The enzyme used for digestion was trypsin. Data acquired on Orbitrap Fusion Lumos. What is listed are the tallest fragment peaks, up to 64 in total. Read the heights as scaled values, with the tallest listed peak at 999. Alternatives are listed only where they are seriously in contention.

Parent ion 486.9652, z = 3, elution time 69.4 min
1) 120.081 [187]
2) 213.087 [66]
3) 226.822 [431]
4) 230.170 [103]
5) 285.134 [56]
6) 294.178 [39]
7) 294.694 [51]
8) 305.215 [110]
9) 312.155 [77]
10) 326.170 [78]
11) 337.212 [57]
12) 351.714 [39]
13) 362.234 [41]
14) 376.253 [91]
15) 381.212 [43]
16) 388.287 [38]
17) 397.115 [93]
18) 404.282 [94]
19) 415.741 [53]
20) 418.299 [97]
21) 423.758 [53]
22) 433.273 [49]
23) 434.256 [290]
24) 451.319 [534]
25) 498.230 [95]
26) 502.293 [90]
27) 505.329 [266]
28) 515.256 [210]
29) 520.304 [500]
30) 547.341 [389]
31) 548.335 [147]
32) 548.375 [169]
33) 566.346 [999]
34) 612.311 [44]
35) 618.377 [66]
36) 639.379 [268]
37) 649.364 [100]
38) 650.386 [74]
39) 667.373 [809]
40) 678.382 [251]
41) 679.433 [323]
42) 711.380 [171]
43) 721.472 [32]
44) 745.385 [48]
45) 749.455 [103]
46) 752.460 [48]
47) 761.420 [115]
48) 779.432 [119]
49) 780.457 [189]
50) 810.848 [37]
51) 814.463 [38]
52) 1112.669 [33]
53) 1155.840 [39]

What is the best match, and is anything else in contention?
* (tmtpro)-GASFIIDK(tmtpro) (99%)

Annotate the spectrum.
120.08 = imm F, 305.22 = cleaved tag, 362.23 = b1, 433.27 = b2, 451.32 = y1, 502.29 = b3-H2O, 520.30 = b3, 548.34 = y2-H2O, 566.35 = y2, 639.38 = a4, 649.36 = b4-H2O, 667.37 = b4, 679.43 = y3, 752.46 = a5, 780.46 = b5

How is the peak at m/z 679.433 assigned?
m/z 679.433: y3, the last 3 residues (IDK), charge 1+.